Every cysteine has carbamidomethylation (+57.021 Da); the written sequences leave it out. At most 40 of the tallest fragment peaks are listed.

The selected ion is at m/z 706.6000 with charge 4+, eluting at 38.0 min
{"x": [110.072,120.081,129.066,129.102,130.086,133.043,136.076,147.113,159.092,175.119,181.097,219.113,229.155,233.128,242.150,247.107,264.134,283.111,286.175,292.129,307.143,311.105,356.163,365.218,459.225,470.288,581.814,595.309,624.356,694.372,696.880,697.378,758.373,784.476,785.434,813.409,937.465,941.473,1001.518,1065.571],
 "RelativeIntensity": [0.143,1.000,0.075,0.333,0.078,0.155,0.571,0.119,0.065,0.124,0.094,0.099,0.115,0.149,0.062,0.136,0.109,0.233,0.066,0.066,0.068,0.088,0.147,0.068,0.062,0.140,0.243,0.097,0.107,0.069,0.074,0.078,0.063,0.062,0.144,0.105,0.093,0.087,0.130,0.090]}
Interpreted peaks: 147.113 y1 +K, 365.218 y3 +FA, 595.309 y5 +TE, 694.372 y6 +V, 937.465 y8 +NE, 1001.518 y17++, 292.129 b2 +QY, 129.102 y1-H2O, 130.086 y1-NH3, 264.134 a2, 219.113 internal FA, 242.150 internal LQ, 110.072 immonium H, 120.081 immonium F, 133.043 immonium C(cam), 136.076 immonium Y
Sequence: QYLQQCPFEDHVKLVNEVTEFAK with an M+1 precursor
Match probability: 80%
Next best: QYLQ(deam)QCPFEDHVKLVNEVTEFAK - 5%; QYLQQ(deam)CPFEDHVKLVNEVTEFAK - 5%
Protein match: Albumin (ALB, P02768)
Protein positions: 53-75
Measured neutral mass: 2822.371 Da (M+1 peak)

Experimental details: Sample species: Homo sapiens. Experimental condition: material: urine; clinical group: healthy; extract: protein fraction (ultrafiltration retentate, digested); fraction: fraction 7-9; method: LC-MS/MS, Q Exactive. The fragmentation method was HCD.